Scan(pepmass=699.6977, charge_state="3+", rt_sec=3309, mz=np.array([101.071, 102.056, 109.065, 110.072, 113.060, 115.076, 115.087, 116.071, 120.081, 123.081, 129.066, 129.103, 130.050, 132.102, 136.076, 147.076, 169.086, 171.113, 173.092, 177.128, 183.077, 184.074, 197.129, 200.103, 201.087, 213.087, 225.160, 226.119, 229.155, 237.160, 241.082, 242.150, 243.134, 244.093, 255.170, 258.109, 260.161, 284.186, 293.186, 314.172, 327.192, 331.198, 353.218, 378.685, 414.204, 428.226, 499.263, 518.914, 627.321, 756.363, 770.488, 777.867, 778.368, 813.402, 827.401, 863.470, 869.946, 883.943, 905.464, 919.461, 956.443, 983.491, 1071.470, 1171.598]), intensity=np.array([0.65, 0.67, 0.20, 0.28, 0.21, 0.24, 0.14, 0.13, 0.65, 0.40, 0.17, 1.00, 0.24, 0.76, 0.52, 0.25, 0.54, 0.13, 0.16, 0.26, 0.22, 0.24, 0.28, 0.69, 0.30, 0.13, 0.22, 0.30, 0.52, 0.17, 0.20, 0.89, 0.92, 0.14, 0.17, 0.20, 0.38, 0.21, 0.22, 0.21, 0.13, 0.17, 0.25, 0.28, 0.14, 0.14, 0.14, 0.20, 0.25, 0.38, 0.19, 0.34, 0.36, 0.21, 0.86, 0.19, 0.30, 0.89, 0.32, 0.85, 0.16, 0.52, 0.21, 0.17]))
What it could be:
* ARAEAQEAEDQQARVLAQL [very high, 99%]
Elemental formula: C86H145N29O32; Monoisotopic mass: 2096.0610 Da; Precursor error: +4.9 ppm; Bond coverage: 12 of 18; Protein match: ProSAAS (Pcsk1n, Q9QXV0); Protein positions: 91-109; Organism: Mus musculus; Observed mass: 2096.071 Da
Explained peaks:
m/z 101.071: imm Q
m/z 102.056: imm E
m/z 132.102: y1
m/z 242.150: y2-H2O
m/z 243.134: y2-NH3
m/z 260.161: y2
m/z 314.172: y3-NH3
m/z 331.198: y3
m/z 378.685: b7++
m/z 414.204: b8++
m/z 428.226: b4
m/z 499.263: b5
m/z 627.321: b6
m/z 756.363: b7
m/z 770.488: y7
m/z 777.867: b14++
m/z 778.368: b14++ isotope
m/z 827.401: b8
m/z 883.943: b16++
m/z 919.461: b17++
m/z 956.443: b9
m/z 983.491: b18++
m/z 1071.470: b10

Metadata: The sample material stems from Mus musculus. Conditions of this sample: material: brain; strain: C57BL/KS; genotype: Lepr db/+; health: lean control; time: age 15 weeks. Protease digestion: not performed. Fragmentation: HCD.